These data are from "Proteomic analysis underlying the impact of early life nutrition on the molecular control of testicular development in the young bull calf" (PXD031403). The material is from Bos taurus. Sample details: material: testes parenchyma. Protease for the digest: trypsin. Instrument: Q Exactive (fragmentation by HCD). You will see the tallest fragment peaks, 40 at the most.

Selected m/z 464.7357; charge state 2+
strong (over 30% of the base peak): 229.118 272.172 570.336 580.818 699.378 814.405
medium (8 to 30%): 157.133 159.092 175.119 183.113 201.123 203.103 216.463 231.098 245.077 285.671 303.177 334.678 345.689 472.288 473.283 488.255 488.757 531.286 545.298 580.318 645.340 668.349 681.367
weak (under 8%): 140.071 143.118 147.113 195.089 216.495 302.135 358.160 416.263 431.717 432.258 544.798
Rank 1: VAWQGDPR
Match confidence: strong, 90%
Elemental formula: C41H61N13O12 | Error: +0.6 ppm | Share of listed intensity explained: 11% | Taxon: Bos taurus
Ions assigned: 143.12 -> a2+, 159.09 -> imm W, 175.12 -> y1+, 272.17 -> y2+